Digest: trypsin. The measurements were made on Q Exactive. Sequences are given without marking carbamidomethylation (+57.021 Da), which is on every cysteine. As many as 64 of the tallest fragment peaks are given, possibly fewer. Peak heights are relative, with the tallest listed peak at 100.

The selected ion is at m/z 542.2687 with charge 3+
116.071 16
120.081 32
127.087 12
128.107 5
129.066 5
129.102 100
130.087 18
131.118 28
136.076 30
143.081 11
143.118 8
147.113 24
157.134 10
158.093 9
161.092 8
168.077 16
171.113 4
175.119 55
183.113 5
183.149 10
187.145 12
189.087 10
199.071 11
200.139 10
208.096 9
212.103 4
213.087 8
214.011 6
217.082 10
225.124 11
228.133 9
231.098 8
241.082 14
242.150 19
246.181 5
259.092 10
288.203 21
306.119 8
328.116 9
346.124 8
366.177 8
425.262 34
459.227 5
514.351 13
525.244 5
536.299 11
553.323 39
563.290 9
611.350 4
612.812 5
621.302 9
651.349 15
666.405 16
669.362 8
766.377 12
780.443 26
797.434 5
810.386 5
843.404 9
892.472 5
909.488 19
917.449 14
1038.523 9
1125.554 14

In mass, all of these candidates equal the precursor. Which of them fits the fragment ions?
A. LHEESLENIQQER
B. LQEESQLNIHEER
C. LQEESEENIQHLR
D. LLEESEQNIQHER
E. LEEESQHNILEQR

C
Series b and y, matched ions: 1 for A, 5 for B, 11 for C, 1 for D and 2 for E.

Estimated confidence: 99%
Fragment assignments: 175.119 [y1], 553.323 [y4], 425.262 [y3], 780.443 [y6], 288.203 [y2], 242.150 [b2], 909.488 [y7], 666.405 [y5], 1125.554 [y9], 536.299 [y4-NH3], 225.124 [b2-NH3], 158.093 [y1-NH3], 1038.523 [y8], 563.290 [y9++], 328.116 [internal-EES-H2O], 346.124 [internal-EES], 892.472 [y7-NH3]